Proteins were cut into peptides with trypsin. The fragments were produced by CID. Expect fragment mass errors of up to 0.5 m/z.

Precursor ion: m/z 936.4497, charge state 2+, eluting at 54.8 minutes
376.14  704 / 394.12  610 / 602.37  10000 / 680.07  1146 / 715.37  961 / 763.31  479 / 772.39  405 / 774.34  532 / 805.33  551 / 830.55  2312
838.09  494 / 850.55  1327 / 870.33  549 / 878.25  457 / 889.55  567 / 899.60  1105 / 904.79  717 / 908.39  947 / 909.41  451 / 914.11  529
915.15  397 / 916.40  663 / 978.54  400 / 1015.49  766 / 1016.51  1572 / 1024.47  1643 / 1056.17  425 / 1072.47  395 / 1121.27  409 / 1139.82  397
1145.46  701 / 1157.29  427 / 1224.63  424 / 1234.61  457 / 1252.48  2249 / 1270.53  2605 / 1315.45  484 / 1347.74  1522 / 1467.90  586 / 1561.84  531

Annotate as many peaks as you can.
376.14 [y1]; 602.37 [y3]; 715.37 [y4]; 830.55 [y5]; 1016.51 [y6]; 1145.46 [y7]; 1347.74 [y9]; 1561.84 [y11]; 1157.29 [b9]; 1270.53 [b10]; 772.39 [y11-18^2+]; 394.12 [b3-18]; 1024.47 [b8-18]; 1252.48 [b10-18]

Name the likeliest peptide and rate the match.
YM[+15.9949]TISDEWDIPEK[+229.1629] [firm]

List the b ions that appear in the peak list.
b9 and b10.

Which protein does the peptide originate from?
Eukaryotic translation initiation factor 3 subunit B (EIF3B, P55884, Homo sapiens), residues 272 to 284; the same sequence is also encoded elsewhere (other genes: 1).

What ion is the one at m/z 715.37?
m/z 715.37 corresponds to y4, i.e. the last 4 residues (IPEK), charge 1+.